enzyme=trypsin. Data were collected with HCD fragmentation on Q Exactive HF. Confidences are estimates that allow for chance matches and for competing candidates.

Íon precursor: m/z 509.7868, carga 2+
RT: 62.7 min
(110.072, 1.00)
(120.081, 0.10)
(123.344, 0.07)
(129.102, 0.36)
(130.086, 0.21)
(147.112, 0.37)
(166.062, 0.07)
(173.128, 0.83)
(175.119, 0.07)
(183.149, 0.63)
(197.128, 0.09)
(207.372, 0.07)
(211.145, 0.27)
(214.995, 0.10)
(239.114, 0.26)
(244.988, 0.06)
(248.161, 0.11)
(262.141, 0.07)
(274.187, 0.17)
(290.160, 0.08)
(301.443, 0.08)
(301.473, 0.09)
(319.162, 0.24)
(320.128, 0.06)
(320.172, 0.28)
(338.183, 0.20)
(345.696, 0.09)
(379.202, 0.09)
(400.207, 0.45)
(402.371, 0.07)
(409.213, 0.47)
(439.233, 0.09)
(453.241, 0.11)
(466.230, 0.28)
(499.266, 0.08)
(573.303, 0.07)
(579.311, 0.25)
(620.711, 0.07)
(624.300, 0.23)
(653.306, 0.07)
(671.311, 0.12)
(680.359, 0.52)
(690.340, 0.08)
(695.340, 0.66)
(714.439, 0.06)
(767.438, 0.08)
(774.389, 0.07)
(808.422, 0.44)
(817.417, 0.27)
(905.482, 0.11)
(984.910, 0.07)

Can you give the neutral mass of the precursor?
It comes to 1017.559 Da, via (m/z − 1.00728) × 2.

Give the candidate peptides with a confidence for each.
LPLAGSTMTK 0.90

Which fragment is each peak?
y1 +K (147.112), y2 +T (248.161), y3 +M (379.202), y6 +GST (624.300), y7 +A (695.340), y8 +L (808.422), y9 +P (905.482), y9++ (453.241), b2 +LP (211.145), y1-H2O (129.102), y1-NH3 (130.086), a2 (183.149), internal STM (320.128)

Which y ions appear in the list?
y1, y2, y3, y6, y7, y8 and y9.

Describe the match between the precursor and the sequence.
theoretical_mz=509.7837; error=+6.1 ppm.

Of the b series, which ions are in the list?
b2.

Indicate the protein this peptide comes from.
Nidogen-1 (NID1, F1RGY5), residues 951 to 960; number of other genes with the same peptide: 36.